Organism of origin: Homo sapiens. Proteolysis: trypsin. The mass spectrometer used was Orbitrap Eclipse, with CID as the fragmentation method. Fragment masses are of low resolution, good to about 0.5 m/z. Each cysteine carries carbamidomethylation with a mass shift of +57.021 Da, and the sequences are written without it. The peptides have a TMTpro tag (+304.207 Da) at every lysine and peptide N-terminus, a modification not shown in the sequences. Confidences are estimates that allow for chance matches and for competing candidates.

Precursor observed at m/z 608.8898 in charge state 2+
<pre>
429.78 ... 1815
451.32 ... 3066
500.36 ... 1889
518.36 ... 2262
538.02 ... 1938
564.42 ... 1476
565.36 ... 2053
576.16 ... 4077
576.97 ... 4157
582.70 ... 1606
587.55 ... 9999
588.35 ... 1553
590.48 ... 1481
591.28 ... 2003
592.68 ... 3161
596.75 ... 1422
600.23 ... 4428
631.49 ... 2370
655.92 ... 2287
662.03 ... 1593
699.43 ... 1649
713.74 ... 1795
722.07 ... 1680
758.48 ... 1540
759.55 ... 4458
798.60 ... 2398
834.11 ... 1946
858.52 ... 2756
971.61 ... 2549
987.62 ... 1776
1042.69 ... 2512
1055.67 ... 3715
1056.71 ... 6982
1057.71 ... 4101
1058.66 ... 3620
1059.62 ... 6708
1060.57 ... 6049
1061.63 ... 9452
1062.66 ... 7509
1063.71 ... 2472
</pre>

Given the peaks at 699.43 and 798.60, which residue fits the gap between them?
The interval measures 99.17 and matches valine (V), residue mass 99.07.

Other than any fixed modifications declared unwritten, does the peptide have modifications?
No, none.

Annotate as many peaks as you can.
699.43 is y6, 798.60 is y7, 518.36 is b2, 631.49 is b3, 759.55 is b4, 858.52 is b5, 971.61 is b6, 1042.69 is b7, 500.36 is b2-H2O, 600.23 is parent-H2O++

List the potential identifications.
NVLQVLAR
Confidence in the match: 99%
Lower-ranked matches: -

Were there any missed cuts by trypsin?
Zero missed sites.